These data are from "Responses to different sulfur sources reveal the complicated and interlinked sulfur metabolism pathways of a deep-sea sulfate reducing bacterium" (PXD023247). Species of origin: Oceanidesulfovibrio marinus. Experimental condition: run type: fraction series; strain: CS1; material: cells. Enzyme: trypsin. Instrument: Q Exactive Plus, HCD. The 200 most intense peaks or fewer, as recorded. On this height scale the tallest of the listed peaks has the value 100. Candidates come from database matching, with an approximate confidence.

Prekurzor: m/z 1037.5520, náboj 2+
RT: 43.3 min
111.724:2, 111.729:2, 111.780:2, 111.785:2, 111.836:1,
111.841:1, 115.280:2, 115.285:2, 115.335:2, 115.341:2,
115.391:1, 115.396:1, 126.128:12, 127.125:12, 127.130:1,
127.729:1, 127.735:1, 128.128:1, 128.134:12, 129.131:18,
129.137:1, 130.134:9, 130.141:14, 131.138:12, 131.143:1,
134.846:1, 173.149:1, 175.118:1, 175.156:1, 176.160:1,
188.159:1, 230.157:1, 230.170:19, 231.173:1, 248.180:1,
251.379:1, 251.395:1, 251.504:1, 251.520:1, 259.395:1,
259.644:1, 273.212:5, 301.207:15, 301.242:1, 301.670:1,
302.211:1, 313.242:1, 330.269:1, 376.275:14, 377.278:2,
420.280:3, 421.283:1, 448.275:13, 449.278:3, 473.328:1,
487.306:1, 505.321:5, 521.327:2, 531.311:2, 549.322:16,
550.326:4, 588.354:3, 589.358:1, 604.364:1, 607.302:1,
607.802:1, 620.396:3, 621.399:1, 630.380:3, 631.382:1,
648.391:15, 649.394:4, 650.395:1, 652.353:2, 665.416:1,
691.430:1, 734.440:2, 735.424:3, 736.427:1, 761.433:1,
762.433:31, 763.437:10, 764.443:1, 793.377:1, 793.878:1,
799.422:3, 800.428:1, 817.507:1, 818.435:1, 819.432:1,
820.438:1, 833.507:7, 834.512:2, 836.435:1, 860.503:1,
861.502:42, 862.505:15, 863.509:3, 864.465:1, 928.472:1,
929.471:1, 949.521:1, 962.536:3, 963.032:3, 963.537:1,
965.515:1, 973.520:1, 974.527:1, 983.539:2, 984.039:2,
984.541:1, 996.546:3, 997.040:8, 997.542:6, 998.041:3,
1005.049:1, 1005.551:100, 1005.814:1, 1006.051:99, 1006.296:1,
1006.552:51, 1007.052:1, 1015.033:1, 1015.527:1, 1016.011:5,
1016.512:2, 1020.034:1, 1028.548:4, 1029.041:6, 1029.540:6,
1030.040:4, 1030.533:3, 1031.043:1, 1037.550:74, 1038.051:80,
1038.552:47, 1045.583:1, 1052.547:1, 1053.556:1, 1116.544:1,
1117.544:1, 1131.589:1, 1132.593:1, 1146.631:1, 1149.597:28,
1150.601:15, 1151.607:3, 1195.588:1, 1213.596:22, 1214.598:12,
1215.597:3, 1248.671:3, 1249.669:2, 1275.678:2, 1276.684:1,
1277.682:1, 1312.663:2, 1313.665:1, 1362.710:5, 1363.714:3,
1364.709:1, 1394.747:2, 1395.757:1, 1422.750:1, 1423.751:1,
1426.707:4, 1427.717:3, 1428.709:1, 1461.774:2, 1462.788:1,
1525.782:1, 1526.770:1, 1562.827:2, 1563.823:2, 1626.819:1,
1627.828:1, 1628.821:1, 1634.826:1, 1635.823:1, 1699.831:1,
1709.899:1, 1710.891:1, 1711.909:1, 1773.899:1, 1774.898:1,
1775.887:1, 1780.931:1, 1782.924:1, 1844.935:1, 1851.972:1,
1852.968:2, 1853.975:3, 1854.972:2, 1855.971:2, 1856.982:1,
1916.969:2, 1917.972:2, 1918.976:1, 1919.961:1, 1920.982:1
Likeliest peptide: (tmt)-AFTVNVPSTEFM(ox)EK(tmt) (prob. 0.99)
Mods: a TMT 6/10/11-plex tag on the N-terminus, oxidation on M12 and a TMT 6/10/11-plex tag on K14; Elemental formula: C88[13C]8H150N18[15N]2O28S; Theoretical neutral mass: 2073.0858 Da; Bond coverage: 13 of 13; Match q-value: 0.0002; Observed mass: 2073.089 Da; Residues the ladder does not order: none
Assigned peaks: y1 = 376.275, y2 = 505.321, y3 = 652.353, y4 = 799.422, y7 = 1116.544, y8 = 1213.596, y8 2+ = 607.302, y9 = 1312.663, y10 = 1426.707, y11 = 1525.782, y12 = 1626.819, y13 = 1773.899, b1 = 301.207, b2 = 448.275, b3 = 549.322, b4 = 648.391, b5 = 762.433, b6 = 861.502, b8 = 1045.583, b9 = 1146.631, b10 = 1275.678, b11 = 1422.750, y2-H2O = 487.306, y3-CH4SO = 588.354, y4-CH4SO = 735.424, y5-CH4SO = 864.465, y6-CH4SO = 965.515, y7-CH4SO = 1052.547, y8-CH4SO = 1149.597, y8-H2O = 1195.588, y9-CH4SO = 1248.671, y10-CH4SO = 1362.710, y11-CH4SO = 1461.774, y12-CH4SO = 1562.827, y13-CH4SO = 1709.899, b3-H2O = 531.311, b4-H2O = 630.380, b13-CH4SO = 1634.826, a1 = 273.212, a2 = 420.280, a3 = 521.327, a4 = 620.396, a5 = 734.440, a6 = 833.507, a11 = 1394.747, p-CH4SO 2+ = 1005.551, p-H2O 2+ = 1028.548, p-NH3 2+ = 1029.041, p 2+ = 1037.550, whole tag = 230.170, tag reporter = 126.128, tag reporter = 127.125, tag reporter = 127.130, tag reporter = 128.128, tag reporter = 128.134, tag reporter = 129.131, tag reporter = 129.137, tag reporter = 130.134, tag reporter = 130.141, tag reporter = 131.138, tag reporter = 131.143, whole tag isotope = 231.173, b1 isotope = 302.211, y1 isotope = 377.278, a2 isotope = 421.283, b2 isotope = 449.278, b3 isotope = 550.326, y3-CH4SO isotope = 589.358, y8 2+ isotope = 607.802, a4 isotope = 621.399, b4-H2O isotope = 631.382, b4 isotope = 649.394, b4 2nd isotope = 650.395, y4-CH4SO isotope = 736.427, b5 isotope = 763.437, b5 2nd isotope = 764.443, y4 isotope = 800.428, a6 isotope = 834.512, b6 isotope = 862.505, b6 2nd isotope = 863.509, p-CH4SO 2+ isotope = 1006.051, p-CH4SO 2+ 2nd isotope = 1006.552, p-CH4SO 2+ 3rd isotope = 1007.052, p-NH3 2+ isotope = 1029.540, p-NH3 2+ 2nd isotope = 1030.040, p-NH3 2+ 3rd isotope = 1030.533, p 2+ isotope = 1038.051, p 2+ 2nd isotope = 1038.552, y7-CH4SO isotope = 1053.556, y7 isotope = 1117.544, y8-CH4SO isotope = 1150.601, y8-CH4SO 2nd isotope = 1151.607, y8 isotope = 1214.598, y8 2nd isotope = 1215.597, y9-CH4SO isotope = 1249.669, b10 isotope = 1276.684, b10 2nd isotope = 1277.682, y9 isotope = 1313.665, y10-CH4SO isotope = 1363.714, y10-CH4SO 2nd isotope = 1364.709, a11 isotope = 1395.757, b11 isotope = 1423.751, y10 isotope = 1427.717, y10 2nd isotope = 1428.709, y11-CH4SO isotope = 1462.788, y12-CH4SO isotope = 1563.823, y12 isotope = 1627.828, y12 2nd isotope = 1628.821, b13-CH4SO isotope = 1635.823, y13-CH4SO isotope = 1710.891, y13-CH4SO 2nd isotope = 1711.909, y13 isotope = 1774.898, y13 2nd isotope = 1775.887